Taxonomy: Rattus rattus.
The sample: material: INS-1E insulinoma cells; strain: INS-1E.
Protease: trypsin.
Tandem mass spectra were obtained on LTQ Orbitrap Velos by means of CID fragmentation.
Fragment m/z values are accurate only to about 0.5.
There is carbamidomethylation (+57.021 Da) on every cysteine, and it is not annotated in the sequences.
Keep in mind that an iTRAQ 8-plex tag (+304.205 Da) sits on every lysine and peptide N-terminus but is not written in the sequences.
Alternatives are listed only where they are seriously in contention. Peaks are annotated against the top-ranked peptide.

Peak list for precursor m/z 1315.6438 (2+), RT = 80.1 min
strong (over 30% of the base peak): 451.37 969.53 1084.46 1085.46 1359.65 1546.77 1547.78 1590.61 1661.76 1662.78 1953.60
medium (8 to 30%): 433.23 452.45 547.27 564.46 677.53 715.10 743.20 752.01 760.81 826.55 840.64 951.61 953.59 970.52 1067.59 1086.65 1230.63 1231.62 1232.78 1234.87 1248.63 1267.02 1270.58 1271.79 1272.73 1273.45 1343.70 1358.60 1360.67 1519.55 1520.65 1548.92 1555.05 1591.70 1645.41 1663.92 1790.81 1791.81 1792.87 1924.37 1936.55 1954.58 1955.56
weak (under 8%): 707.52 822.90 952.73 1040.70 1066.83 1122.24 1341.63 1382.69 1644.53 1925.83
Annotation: y(1)+ +K 451.37; y(2)+ +I 564.46; y(3)+ +L 677.53; y(4)+ +Y 840.64; y(6)+ +AE 1040.70; y(8)+ +CA 1271.79; y(10)+ +FQ 1546.77; b(1)+ +Q 433.23; b(2)+ +N 547.27; b(3)+ +C 707.52; b(5)+ +FD 969.53; b(6)+ +D 1084.46; b(7)+ +F 1231.62; b(8)+ +Q 1359.65; b(9)+ +C 1519.55; b(10)+ +A 1590.61; b(12)+ +AE 1790.81; y(9)-NH3+ 1382.69; y(13)-H2O++ 953.59; b(6)-NH3+ 1067.59; b(8)-H2O+ 1341.63; a(4)+ 826.55; a(13)+ 1925.83; y(5)-H2O+ or b(5)-H2O+ 951.61; b(11)+ or y(11)+ 1661.76; y(1)+ isotope 452.45; b(5)+ isotope 970.52; b(6)+ isotope 1085.46; b(7)+ isotope 1232.78; y(8)+ isotope 1272.73; b(8)+ isotope 1360.67; y(10)+ isotope 1547.78; b(10)+ isotope 1591.70; b(12)+ isotope 1791.81
Call: QNCFDDFQCAAEYLIK
Match confidence: 99%
Molecular formula: C102[13C]14H176N28[15N]2O35S2
Bonds covered: 13 of 15
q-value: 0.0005
Measured neutral mass: 2629.273 Da